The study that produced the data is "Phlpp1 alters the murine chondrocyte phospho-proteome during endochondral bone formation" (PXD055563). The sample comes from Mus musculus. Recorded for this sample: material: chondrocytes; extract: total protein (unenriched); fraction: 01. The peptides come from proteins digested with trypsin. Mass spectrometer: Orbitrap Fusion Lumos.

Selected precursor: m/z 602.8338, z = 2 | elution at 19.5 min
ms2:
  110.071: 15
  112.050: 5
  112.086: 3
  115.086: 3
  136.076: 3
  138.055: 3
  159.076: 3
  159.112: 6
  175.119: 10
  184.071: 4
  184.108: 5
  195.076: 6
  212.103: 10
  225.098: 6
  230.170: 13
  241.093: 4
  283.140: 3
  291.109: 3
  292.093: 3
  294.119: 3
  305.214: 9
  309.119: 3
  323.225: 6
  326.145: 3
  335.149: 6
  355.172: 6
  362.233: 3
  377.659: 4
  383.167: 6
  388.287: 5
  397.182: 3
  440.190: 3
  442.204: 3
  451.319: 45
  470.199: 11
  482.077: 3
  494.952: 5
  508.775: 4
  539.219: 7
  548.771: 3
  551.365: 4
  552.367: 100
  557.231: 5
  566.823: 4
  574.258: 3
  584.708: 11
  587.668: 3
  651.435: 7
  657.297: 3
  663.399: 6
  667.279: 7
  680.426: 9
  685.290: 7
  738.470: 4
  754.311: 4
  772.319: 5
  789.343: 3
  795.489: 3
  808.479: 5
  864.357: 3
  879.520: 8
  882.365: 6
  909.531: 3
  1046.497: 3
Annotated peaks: 184.108 a2, 195.076 b2-17, 212.103 b2, 283.140 int PNA, 305.214 whole tag, 309.119 b3-17, 326.145 b3, 397.182 b4, 442.204 int NAQQ, 451.319 y1, 552.367 y2, 663.399 y3-17, 680.426 y3, 808.479 y4, 879.520 y5
Matches:
1. NPNAQQTK(tmtpro) - 0.99
Calculated monoisotopic mass: 1203.6532 Da | Precursor error: -0.2 ppm | Backbone bonds with an ion: 6 of 7 | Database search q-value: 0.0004 | Precursor neutral mass: 1203.653 Da